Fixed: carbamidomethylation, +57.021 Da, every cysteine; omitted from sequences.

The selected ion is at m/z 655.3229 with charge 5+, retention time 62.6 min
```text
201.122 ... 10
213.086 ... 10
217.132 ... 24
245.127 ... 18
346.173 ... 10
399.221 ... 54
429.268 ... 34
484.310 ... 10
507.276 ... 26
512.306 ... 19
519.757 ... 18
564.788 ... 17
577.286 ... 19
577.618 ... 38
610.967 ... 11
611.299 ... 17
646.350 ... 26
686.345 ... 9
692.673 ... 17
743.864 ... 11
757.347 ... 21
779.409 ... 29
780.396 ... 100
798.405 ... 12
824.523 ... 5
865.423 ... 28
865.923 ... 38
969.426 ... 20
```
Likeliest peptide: VLHDEYPDLNPFTPFDEIDKAPEERQR at M+2
Confidence: 0.55
Next best: other 0.45
Precursor neutral mass: 3271.578 Da (M+2 peak)
Assignments: 346.173 internal-PFT, 507.276 y8²⁺, 564.788 y9²⁺, 577.286 y14³⁺, 577.618 y14³⁺+i, 610.967 y15³⁺, 611.299 y15³⁺+i, 757.347 b6, 865.423 y14²⁺, 865.923 y14²⁺+i, 969.426 b8

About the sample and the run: The protease here was trypsin. Analysis was carried out on Q Exactive.